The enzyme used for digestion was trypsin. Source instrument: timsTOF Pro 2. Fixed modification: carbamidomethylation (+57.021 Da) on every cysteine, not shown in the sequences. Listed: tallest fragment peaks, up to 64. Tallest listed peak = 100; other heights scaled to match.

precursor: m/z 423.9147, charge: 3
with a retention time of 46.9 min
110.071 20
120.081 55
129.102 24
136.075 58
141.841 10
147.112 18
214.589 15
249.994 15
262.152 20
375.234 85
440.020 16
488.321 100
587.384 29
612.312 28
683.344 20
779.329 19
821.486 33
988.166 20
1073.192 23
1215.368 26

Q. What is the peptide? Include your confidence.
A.
1. TPLHYAVLLSR (99%)

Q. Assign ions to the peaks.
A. {"262.152": "y2 +SR", "375.234": "y3 +L", "488.321": "y4 +L", "587.384": "y5 +V", "821.486": "y7 +YA", "612.312": "b5", "683.344": "b6 +A", "110.071": "immonium H", "136.075": "immonium Y"}